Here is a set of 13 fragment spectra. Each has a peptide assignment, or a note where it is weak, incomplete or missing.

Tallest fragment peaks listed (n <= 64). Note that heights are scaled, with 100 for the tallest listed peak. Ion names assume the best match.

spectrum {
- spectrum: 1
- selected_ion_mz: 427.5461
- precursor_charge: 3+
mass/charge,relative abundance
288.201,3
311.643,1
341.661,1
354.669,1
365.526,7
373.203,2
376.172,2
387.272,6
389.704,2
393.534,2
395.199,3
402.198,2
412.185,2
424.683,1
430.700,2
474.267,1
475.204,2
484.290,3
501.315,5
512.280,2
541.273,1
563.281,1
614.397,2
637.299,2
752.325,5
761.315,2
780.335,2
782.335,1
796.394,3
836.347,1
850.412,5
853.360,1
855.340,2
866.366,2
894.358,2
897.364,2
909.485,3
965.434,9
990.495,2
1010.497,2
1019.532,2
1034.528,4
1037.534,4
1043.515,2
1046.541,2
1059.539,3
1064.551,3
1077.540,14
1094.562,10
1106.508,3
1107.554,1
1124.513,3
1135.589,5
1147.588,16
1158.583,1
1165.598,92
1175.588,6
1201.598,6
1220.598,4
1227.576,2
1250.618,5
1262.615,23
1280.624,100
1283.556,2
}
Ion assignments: -
First choice: unassigned

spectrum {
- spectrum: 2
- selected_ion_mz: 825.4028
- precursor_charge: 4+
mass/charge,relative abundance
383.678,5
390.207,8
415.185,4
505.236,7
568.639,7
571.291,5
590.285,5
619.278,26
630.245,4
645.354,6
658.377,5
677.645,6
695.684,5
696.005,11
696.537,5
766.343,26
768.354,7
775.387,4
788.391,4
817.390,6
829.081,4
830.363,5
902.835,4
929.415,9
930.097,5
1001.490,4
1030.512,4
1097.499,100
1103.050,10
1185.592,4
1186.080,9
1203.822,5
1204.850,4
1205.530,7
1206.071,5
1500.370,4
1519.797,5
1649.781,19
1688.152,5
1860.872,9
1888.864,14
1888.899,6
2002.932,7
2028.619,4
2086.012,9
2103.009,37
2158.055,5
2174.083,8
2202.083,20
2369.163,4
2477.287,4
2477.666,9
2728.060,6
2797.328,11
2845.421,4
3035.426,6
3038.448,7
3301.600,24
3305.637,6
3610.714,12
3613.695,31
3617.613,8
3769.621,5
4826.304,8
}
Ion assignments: y6++ = 383.678 | y3 = 390.207 | y4 = 505.236 | y10-NH3++ = 590.285 | y5 = 619.278 | y6 = 766.343 | y7 = 929.415 | b18++ = 1001.490 | y9 = 1097.499 | b22++ = 1185.592 | b17 = 1888.899 | b19-NH3 = 2086.012 | b19 = 2103.009 | a20 = 2174.083 | b20 = 2202.083 | y25 = 2797.328
First choice: MKEIAEAYLGYPVTNAVITVPAYFNDSQR with a potassium ion in place of a proton (+37.956 Da) (unlocalised)
P(correct): 40%
Alternatives: none of these, 60%

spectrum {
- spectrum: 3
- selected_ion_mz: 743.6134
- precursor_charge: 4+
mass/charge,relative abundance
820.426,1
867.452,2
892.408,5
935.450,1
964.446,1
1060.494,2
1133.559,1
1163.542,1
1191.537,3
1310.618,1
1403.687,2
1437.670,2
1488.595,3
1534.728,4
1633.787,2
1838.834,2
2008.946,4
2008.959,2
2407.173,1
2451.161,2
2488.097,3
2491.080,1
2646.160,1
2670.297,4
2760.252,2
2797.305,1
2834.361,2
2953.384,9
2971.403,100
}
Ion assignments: y7 = 867.452 | b9 = 892.408 | b11 = 1060.494 | y9 = 1133.559 | a12 = 1163.542 | b12 = 1191.537 | y12 = 1403.687 | b14 = 1437.670 | y13 = 1534.728 | y14 = 1633.787 | b18 = 1838.834 | y17 = 2008.959 | y22 = 2488.097 | y24 = 2646.160 | parent = 2971.403
First choice: VIISAPSADAPMFVMGVNHEKYDNSLK and a potassium ion in place of a proton (+37.956 Da), position not fixed by the fragments
P(correct): 40%
Alternatives: none of these, 60%

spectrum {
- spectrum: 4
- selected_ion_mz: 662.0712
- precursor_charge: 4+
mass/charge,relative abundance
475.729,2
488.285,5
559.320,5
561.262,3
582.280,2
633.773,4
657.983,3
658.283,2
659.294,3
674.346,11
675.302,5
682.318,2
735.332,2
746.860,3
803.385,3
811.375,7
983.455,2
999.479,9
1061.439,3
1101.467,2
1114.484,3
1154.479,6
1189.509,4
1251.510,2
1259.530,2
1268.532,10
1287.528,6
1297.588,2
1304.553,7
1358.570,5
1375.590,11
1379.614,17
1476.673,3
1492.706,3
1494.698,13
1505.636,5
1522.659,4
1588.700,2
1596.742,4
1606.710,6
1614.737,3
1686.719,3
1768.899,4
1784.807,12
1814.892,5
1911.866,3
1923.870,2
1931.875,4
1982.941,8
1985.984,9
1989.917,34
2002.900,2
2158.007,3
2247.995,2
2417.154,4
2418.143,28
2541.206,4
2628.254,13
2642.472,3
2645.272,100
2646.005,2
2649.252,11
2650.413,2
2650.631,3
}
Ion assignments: y8++ = 475.729 | y4 = 488.285 | y5 = 559.320 | b16+++ = 657.983 | y6 = 674.346 | y7 = 803.385 | b13 = 1596.742 | b18 = 2158.007 | y20 = 2418.143 | parent = 2645.272
First choice: NLPYKVTQDELKEVFEDAAEIR and a calcium ion in place of two protons (+37.947 Da), position not fixed by the fragments
P(correct): 40%
Alternatives: none of these, 60%

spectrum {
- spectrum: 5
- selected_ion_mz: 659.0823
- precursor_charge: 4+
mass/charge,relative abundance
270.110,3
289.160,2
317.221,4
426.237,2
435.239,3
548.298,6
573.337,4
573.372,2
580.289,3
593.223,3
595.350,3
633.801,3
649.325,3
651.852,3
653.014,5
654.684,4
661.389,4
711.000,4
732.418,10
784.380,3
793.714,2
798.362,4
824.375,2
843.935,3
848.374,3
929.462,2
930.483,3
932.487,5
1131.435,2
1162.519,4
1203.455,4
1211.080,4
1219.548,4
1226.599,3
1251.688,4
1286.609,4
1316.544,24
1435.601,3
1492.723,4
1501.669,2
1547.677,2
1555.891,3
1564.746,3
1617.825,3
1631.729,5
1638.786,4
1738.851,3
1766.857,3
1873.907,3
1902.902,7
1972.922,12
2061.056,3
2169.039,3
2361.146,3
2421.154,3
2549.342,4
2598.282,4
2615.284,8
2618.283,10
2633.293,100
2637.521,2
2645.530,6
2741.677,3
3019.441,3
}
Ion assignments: y8-H2O++ = 426.237 | y8++ = 435.239 | y5 = 548.298 | y6 = 661.389 | y7 = 732.418 | b15-H2O++ = 824.375 | b10 = 1162.519 | y22++ = 1211.080 | b11 = 1219.548 | b14-NH3 = 1547.677 | b14 = 1564.746 | y15 = 1638.786 | b18 = 1972.922 | y20 = 2169.039 | y22 = 2421.154 | parent = 2633.293
First choice: VIHDNFGIVEGLMTTVHAITATQK + a potassium ion in place of a proton (+37.956 Da) (site open)
P(correct): 40%
Alternatives: none of these, 60%

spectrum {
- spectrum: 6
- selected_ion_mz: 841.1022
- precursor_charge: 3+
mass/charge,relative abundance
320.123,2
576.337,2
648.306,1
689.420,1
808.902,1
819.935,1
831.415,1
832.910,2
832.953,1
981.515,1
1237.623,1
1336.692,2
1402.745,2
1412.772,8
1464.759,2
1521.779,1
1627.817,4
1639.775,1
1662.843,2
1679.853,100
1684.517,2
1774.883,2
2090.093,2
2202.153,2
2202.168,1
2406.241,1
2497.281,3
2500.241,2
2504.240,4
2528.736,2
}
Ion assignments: y12 = 1402.745
First choice: LIGDAAKNQVALNPQNTVFDAKR + a calcium ion in place of two protons (+37.947 Da) (site open)
P(correct): 40%
Alternatives: none of these, 60%

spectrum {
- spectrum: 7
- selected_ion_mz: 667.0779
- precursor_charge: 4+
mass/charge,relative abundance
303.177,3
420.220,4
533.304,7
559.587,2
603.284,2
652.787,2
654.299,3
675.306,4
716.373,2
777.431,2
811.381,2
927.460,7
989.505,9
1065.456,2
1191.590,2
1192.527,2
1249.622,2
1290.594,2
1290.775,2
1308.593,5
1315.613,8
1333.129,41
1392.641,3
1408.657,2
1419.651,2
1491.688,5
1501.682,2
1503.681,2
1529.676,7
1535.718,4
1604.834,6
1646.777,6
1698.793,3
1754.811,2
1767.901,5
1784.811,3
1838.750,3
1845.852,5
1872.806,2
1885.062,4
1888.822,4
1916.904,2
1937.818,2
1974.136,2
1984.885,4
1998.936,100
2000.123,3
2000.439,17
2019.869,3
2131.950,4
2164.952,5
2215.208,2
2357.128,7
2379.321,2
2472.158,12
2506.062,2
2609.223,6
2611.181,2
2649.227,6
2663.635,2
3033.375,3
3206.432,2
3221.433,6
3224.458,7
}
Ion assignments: -
First choice: none found

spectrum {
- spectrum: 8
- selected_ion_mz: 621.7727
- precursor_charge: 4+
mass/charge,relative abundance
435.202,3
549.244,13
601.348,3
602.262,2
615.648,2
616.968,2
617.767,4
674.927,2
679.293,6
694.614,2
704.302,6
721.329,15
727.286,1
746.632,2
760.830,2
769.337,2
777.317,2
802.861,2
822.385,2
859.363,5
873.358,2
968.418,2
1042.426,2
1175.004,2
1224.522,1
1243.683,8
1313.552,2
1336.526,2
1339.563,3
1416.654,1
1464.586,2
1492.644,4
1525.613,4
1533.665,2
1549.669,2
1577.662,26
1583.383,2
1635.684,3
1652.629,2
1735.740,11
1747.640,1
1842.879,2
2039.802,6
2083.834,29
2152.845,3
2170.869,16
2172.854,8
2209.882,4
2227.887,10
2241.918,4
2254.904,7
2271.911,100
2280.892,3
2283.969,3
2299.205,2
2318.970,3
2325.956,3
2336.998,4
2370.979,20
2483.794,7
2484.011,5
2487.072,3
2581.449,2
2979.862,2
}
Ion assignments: -
First choice: not identified

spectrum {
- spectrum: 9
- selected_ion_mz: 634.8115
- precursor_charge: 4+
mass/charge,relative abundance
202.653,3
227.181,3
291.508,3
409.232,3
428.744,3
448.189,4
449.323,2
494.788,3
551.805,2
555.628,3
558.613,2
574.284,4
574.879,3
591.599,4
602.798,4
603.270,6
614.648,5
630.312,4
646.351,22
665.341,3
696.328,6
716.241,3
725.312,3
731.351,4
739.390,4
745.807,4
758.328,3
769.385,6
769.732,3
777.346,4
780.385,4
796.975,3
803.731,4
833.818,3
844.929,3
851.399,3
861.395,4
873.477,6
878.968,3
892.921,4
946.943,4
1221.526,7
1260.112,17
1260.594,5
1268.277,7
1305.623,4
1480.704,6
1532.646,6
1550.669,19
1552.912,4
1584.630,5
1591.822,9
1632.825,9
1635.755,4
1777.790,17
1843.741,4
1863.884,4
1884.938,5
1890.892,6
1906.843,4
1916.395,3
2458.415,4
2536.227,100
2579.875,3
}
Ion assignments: -
First choice: unidentified

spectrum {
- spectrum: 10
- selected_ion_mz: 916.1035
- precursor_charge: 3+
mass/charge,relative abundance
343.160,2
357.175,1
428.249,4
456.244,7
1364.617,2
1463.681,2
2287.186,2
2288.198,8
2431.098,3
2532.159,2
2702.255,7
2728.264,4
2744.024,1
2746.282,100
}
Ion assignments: b12 = 1364.617 | b13 = 1463.681 | y22 = 2431.098 | y23 = 2532.159 | parent = 2746.282
First choice: LTTPTYGDLNHLVSATMSGVTTC(+57.02)LR with a potassium ion in place of a proton (+37.956 Da) (unlocalised)
P(correct): 40%
Alternatives: none of these, 60%

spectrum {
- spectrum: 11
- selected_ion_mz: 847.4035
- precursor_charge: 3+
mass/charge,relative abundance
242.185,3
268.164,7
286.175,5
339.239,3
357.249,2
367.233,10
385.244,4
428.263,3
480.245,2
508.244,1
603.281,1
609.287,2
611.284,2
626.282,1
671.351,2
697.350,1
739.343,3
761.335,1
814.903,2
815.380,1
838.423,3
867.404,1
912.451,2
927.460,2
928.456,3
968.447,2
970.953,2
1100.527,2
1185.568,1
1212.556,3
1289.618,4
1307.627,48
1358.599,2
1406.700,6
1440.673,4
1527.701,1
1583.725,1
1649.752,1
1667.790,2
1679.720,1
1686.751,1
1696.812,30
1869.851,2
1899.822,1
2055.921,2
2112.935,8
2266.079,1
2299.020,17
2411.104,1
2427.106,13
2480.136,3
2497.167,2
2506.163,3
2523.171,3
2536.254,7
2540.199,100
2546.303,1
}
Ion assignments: b2 = 242.185 | b3 = 428.263 | y4 = 508.244 | y5 = 609.287 | b6 = 671.351 | y6-NH3 = 739.343 | y8 = 912.451 | y18++ = 970.953 | y10 = 1100.527 | b11 = 1212.556 | b13 = 1440.673 | b14 = 1527.701 | b16-H2O = 1667.790 | y17 = 1869.851 | y19 = 2055.921 | y20 = 2112.935 | y21 = 2299.020 | y22 = 2427.106 | parent = 2540.199
First choice: IKWGDAGAEYVVESTGVFTTMEK plus a sodium ion in place of a proton (+21.982 Da), site not determined
P(correct): 90%
Organism: Homo sapiens

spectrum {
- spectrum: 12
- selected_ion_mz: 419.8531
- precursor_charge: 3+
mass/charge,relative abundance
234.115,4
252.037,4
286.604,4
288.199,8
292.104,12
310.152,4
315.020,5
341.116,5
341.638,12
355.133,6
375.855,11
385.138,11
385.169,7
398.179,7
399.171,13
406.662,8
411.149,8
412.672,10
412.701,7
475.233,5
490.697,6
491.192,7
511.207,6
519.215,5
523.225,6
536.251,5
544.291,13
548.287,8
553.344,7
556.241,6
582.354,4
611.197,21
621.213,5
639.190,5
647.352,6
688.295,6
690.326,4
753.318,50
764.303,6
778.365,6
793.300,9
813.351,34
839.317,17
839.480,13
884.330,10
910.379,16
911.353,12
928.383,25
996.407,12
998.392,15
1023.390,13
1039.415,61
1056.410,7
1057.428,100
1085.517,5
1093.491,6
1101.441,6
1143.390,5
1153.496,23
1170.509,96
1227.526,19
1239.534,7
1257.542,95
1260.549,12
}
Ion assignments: y2 = 288.199 | y4 = 548.287 | b5 = 611.197 | y5 = 647.352 | y7-H2O = 910.379 | y7-NH3 = 911.353 | y7 = 928.383 | y8-H2O = 1039.415 | y8 = 1057.428 | y9-NH3 = 1153.496 | y9 = 1170.509 | parent = 1257.542
First choice: SLEDQVEMLR with a calcium ion in place of two protons (+37.947 Da); the site is not settled
P(correct): 90%
Organism: Homo sapiens

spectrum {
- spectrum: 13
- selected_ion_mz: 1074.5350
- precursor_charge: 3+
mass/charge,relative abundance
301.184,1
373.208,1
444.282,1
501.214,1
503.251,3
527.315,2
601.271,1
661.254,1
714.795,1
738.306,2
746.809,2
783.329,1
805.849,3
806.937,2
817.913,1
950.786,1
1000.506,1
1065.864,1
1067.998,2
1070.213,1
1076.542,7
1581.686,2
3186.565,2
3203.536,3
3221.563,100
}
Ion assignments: b4 = 373.208 | y9++ = 527.315 | b15-H2O++ = 746.809 | y14++ = 806.937 | parent = 3221.563
First choice: TTGIVMDSGDGVTHTVPIYEGYALPHAILR with a potassium ion in place of a proton (+37.956 Da) (unlocalised)
P(correct): 40%
Alternatives: none of these, 60%

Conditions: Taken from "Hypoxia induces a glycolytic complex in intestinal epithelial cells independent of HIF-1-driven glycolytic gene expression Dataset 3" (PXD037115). The sample under study is from Homo sapiens. The study asks how hypoxia promotes glycolysis beyond HIF-1-driven transcription of glycolytic enzymes. Rate-limiting glycolytic enzymes were immunoprecipitated from Caco-2 intestinal epithelial cells kept in normoxia or hypoxia (1% O2), and their interactomes were analysed by mass spectrometry. The peptides result from digestion with trypsin. MS/MS acquired on Q Exactive. Fragment m/z values are singly charged equivalents where a charge could be assigned, and as recorded otherwise.